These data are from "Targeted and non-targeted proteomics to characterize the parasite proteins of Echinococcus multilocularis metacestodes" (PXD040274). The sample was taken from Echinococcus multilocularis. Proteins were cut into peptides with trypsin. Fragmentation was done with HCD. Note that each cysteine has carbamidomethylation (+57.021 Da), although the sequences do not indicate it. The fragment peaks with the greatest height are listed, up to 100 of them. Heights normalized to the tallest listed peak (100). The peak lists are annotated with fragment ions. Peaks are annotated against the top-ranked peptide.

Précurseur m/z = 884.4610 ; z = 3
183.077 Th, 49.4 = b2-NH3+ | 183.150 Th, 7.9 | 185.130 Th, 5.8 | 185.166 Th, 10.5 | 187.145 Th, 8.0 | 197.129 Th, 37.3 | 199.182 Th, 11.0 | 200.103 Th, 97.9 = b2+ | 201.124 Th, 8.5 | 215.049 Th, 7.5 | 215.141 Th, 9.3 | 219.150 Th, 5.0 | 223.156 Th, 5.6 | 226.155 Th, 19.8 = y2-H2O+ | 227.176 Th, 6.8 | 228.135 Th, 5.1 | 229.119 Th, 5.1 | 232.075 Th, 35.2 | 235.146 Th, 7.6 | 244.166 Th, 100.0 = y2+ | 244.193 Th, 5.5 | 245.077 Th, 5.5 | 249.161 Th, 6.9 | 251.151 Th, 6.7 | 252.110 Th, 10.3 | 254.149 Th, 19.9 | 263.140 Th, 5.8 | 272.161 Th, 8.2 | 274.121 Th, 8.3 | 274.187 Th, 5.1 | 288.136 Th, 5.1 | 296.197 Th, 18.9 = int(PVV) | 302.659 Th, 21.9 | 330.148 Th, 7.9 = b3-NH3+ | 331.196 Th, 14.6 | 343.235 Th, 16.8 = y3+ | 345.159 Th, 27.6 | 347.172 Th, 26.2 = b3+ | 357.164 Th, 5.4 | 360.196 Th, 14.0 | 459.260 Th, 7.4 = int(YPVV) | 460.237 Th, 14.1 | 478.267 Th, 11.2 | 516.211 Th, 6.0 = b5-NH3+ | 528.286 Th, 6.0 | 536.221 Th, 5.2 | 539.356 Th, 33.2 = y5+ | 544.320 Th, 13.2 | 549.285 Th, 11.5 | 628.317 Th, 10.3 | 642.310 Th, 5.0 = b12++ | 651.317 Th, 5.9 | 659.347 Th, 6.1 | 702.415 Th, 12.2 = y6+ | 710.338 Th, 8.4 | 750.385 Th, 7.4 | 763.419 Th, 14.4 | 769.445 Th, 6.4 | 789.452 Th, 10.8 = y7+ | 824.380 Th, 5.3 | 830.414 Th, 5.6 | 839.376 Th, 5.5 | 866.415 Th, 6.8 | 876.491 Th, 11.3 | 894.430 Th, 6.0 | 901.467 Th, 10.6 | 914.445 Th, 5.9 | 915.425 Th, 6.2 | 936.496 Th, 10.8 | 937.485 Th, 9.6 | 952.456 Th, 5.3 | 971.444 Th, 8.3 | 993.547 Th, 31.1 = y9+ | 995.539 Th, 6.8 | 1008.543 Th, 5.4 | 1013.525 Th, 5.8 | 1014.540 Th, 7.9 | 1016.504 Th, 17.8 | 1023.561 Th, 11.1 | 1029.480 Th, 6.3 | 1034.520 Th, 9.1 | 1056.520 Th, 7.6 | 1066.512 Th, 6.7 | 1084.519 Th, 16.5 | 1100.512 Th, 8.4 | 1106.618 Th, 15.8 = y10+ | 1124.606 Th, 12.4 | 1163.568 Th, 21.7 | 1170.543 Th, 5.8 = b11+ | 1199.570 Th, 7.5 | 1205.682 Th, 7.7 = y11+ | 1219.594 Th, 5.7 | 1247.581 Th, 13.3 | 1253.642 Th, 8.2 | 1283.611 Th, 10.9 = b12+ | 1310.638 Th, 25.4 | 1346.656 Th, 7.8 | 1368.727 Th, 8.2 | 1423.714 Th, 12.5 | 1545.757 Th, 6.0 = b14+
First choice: AQFADAMLQHGIYVIGFSYPVVPK (99%)
Mods: none; Calculated mass: 2650.3618 Da; Error: -0.2 ppm; Explained intensity: 38%; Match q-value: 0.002